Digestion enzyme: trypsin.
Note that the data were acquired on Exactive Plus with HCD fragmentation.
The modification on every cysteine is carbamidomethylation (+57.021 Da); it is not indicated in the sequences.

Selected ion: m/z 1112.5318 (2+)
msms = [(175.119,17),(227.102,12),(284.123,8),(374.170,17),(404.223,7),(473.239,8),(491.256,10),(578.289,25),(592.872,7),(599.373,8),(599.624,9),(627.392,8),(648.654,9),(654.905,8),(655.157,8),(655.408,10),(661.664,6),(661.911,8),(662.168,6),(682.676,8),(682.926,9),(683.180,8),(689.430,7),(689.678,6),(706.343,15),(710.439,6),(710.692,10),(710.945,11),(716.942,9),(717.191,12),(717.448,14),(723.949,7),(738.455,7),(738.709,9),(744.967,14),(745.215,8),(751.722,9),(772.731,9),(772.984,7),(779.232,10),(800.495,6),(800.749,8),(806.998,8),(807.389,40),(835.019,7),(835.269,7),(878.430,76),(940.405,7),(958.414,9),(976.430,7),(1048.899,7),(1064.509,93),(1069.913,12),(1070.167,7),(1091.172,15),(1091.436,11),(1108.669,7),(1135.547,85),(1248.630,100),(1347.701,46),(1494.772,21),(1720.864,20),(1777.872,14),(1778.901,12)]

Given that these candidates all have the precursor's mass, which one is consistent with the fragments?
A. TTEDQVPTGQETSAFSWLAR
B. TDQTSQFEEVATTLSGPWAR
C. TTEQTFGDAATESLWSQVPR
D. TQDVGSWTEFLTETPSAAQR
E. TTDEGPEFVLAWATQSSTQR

Answer: E
Matched fragment ions of the b and y series: 2 for A, 2 for B, 1 for C, 1 for D and 15 for E.

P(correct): 0.99
What each peak is: y1 at 175.119, PE internal at 227.102, EGP internal at 284.123, PEF internal at 374.170, y3 at 404.223, PEFV internal at 473.239, y4 at 491.256, y5 at 578.289, y6 at 706.343, y7 at 807.389, y8 at 878.430, b9-H2O at 958.414, b9 at 976.430, y9 at 1064.509, y10 at 1135.547, y11 at 1248.630, y12 at 1347.701, y13 at 1494.772, y15 at 1720.864, y16 at 1777.872